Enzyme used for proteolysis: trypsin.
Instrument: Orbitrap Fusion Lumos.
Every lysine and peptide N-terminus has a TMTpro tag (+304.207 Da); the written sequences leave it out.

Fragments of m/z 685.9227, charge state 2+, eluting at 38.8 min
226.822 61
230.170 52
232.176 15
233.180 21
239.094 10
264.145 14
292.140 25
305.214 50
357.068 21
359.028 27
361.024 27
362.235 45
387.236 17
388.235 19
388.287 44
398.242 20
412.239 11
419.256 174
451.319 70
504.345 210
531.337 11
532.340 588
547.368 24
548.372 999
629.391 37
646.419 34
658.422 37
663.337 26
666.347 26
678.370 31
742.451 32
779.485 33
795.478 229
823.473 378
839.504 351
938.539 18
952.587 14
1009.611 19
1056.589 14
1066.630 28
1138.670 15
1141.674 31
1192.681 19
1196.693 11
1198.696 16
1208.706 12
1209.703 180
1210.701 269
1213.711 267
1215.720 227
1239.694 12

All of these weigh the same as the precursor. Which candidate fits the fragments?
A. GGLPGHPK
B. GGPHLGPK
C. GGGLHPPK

Candidate A: GGLPGHPK.

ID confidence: almost certain, 99%
Ions assigned: 548.372 = y2 | 532.340 = b3 | 823.473 = b6 | 839.504 = y5 | 795.478 = a6 | 504.345 = a3 | 419.256 = b2 | 451.319 = y1 | 305.214 = whole tag | 362.235 = b1 | 629.391 = b4 | 742.451 = y4 | 292.140 = internal-PGH | 1009.611 = y7 | 952.587 = y6 | 412.239 = b6++